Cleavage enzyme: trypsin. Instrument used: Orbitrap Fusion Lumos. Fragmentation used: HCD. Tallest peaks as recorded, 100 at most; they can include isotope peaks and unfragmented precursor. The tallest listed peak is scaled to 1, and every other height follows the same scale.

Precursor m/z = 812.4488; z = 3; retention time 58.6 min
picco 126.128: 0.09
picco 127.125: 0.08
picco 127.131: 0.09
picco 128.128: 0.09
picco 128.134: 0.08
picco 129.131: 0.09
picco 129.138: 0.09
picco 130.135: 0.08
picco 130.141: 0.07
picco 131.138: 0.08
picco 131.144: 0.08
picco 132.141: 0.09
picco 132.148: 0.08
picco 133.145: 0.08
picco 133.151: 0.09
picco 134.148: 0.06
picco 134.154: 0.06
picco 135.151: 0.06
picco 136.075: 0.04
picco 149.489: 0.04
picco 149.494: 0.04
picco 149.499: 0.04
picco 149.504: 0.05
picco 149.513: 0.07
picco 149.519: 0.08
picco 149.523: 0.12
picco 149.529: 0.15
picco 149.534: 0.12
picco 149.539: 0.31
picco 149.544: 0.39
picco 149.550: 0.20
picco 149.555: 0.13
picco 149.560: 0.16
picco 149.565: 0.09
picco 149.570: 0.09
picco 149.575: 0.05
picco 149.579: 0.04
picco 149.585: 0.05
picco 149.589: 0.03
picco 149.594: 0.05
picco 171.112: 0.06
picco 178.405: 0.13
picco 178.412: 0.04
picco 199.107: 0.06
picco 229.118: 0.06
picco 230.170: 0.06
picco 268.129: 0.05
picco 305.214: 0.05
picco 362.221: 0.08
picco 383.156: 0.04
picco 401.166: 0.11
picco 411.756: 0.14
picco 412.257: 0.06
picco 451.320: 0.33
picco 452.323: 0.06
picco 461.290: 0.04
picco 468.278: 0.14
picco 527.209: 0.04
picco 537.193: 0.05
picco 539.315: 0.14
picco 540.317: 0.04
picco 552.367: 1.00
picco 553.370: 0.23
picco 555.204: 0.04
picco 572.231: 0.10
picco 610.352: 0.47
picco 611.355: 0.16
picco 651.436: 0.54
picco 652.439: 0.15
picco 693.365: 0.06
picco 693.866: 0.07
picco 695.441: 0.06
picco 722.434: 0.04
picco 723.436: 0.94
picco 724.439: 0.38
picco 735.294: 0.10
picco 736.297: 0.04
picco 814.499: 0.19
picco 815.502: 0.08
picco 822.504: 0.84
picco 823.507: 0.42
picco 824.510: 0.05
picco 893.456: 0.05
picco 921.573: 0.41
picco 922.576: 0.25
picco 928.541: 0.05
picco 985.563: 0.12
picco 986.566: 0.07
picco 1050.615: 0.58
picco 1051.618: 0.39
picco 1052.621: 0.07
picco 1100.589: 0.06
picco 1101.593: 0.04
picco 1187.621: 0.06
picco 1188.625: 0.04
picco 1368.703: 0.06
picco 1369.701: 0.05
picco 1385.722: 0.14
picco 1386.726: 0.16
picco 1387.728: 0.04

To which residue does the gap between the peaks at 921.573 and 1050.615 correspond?
The gap comes to 129.042. The residue that fits is glutamate (E), residue mass 129.043.

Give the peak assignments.
* 126.128 = tag reporter
* 127.125 = tag reporter
* 127.131 = tag reporter
* 128.128 = tag reporter
* 128.134 = tag reporter
* 129.131 = tag reporter
* 129.138 = tag reporter
* 130.135 = tag reporter
* 130.141 = tag reporter
* 131.138 = tag reporter
* 131.144 = tag reporter
* 132.141 = tag reporter
* 132.148 = tag reporter
* 133.145 = tag reporter
* 133.151 = tag reporter
* 134.148 = tag reporter
* 134.154 = tag reporter
* 135.151 = tag reporter
* 136.075 = Y immonium
* 171.112 = internal-PT-CO
* 199.107 = internal-PT
* 229.118 = internal-VE
* 305.214 = whole tag
* 401.166 = internal-PTSD
* 451.320 = y1+
* 452.323 = y1+ M+1
* 468.278 = b1+
* 539.315 = b2+
* 540.317 = b2+ M+1
* 552.367 = y2+
* 553.370 = y2+ M+1
* 572.231 = internal-PTSDGN
* 610.352 = b3+
* 611.355 = b3+ M+1
* 651.436 = y3+
* 652.439 = y3+ M+1
* 693.365 = y10++
* 693.866 = y10++ M+1
* 695.441 = a4+
* 723.436 = b4+
* 724.439 = b4+ M+1
* 814.499 = y4+
* 815.502 = y4+ M+1
* 822.504 = b5+
* 823.507 = b5+ M+1
* 824.510 = b5+ M+2
* 921.573 = b6+
* 922.576 = b6+ M+1
* 928.541 = y5+
* 985.563 = y6+
* 986.566 = y6+ M+1
* 1050.615 = b7+
* 1051.618 = b7+ M+1
* 1052.621 = b7+ M+2
* 1100.589 = y7+
* 1101.593 = y7+ M+1
* 1187.621 = y8+
* 1188.625 = y8+ M+1
* 1368.703 = y10-NH3+
* 1369.701 = y10-NH3+ M+1
* 1385.722 = y10+
* 1386.726 = y10+ M+1
* 1387.728 = y10+ M+2

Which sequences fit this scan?
(tmtpro)-YAALVVEPTSDGNYVTK(tmtpro), probability 0.99

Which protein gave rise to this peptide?
DNA polymerase alpha catalytic subunit (POLA1, P09884), residues 1055 to 1071.

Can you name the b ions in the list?
b1, b2, b3, b4, b5, b6 and b7.

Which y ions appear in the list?
y1, y2, y3, y4, y5, y6, y7, y8 and y10.